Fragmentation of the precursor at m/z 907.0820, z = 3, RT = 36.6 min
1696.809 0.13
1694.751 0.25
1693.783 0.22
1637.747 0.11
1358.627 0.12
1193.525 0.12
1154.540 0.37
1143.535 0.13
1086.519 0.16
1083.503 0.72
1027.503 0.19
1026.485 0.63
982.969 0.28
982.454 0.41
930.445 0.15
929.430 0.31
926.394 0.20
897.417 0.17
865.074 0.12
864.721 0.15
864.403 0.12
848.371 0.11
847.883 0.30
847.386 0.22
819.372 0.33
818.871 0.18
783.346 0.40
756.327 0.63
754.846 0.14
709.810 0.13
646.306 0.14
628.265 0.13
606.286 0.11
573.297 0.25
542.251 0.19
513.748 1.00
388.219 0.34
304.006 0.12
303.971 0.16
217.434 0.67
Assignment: EEPRVPWMEQEGPEYWDRETR
Confidence: low
Neutral mass: 2718.224 Da
Matched peaks: 1154.540 [b9], 783.346 [b13++], 1694.751 [b14], 847.883 [b14++]

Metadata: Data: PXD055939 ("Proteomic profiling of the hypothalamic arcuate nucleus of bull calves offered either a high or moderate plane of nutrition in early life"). The sample under study is from Bos taurus. The sample: material: hypothalamic arcuate nucleus. The enzyme used for digestion was trypsin. The mass spectrometer used was Q Exactive HF, with HCD as the fragmentation method.